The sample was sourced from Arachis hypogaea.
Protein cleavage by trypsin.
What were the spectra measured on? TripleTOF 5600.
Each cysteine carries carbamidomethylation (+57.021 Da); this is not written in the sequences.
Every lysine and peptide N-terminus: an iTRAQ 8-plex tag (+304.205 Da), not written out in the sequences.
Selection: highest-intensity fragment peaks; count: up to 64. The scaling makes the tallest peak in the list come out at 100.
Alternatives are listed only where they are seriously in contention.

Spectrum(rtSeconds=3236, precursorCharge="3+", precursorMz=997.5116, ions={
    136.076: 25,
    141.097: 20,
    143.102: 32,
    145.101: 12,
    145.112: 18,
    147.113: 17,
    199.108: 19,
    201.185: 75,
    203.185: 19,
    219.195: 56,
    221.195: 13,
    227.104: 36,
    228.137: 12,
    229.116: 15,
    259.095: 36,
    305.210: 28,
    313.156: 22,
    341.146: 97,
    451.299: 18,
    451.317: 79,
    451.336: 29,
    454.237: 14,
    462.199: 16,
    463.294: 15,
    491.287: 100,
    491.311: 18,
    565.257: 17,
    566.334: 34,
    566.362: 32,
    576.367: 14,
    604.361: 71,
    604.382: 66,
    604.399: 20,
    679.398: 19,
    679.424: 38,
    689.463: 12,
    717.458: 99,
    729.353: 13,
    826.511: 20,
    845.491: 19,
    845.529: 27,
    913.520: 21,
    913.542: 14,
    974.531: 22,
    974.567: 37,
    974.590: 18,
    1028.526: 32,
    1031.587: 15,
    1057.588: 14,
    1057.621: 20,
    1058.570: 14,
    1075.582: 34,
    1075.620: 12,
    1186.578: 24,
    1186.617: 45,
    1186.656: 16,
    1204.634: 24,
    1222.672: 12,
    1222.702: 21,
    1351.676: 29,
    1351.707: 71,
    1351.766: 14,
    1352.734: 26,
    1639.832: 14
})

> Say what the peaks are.
y1: 451.32
y2: 566.33
y3: 679.42
y4: 826.51
y5: 913.52
y8: 1186.62
y12: 1639.83
b1: 491.29
b2: 604.38
b3: 717.46
b4: 845.53
b5: 974.57
b6: 1075.62
b7: 1222.67
b8: 1351.71
b6-H2O: 1057.59
b6-NH3: 1058.57
a1: 463.29
a3: 689.46
internal-PEN: 341.15
cleaved tag: 305.21

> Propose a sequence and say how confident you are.
WLLQETFEPENLGTDSFLDK
Posterior probability: 99%

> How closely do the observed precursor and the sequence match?
Compared with the calculated m/z (997.5251), the error amounts to -13.5 ppm.